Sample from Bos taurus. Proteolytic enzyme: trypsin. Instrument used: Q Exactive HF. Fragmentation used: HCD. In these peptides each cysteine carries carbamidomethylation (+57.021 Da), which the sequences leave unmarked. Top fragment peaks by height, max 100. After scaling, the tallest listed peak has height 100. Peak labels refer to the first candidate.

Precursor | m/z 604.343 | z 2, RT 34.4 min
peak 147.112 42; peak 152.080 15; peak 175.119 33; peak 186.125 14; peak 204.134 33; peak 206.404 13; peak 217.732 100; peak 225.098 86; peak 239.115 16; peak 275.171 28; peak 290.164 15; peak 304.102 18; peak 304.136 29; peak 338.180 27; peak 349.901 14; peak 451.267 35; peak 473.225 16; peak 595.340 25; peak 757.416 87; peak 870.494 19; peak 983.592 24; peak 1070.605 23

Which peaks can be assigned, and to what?
- y1 +K, 147.112
- y2 +G, 204.134
- y3 +A, 275.171
- y8, 757.416
- y9 +L, 870.494
- y10 +L, 983.592
- y11 +S, 1070.605
- b2 +HS, 225.098
- b3 +L, 338.180
- b4 +L, 451.267
- y2-H2O, 186.125
- parent-H2O^2, 595.340

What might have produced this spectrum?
{"HSLLPASNLAGK": "99%"}